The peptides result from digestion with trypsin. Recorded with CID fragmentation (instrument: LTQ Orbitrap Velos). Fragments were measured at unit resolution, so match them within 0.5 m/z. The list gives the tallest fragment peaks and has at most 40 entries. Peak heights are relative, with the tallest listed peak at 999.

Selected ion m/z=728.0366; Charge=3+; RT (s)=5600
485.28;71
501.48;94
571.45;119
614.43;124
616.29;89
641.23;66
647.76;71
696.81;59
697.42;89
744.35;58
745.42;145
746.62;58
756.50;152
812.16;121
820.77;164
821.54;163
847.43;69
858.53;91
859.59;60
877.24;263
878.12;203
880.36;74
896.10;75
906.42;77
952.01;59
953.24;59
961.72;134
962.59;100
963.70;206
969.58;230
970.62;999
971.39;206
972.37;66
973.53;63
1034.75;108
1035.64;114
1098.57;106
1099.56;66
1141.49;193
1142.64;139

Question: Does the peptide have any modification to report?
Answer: Yes. To report: a SILAC label on K16 and a SILAC label on K18.

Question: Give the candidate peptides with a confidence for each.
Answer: IEWLESHQDADIEDFK[Label:2H(4)]AK[Label:2H(4)] - 0.99

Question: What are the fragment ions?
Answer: 501.48: y_4, 571.45: y_10-H2O++, 616.29: y_5, 745.42: y_6, 756.50: y_13++, 820.77: y_14++, 858.53: y_7, 859.59: y_7 isotope, 961.72: y_16-H2O++, 970.62: y_16++

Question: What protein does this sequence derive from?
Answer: Endoplasmic reticulum chaperone BiP (HSPA5, P11021), residues 602 to 619.

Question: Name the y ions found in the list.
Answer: y4, y5, y6, y7, y13, y14 and y16.

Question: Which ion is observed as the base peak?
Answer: The ion at m/z 970.62 is y_16++, corresponding to the last 16 residues (WLESHQDADIEDFKAK), charge 2+.

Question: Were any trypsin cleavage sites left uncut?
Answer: None present.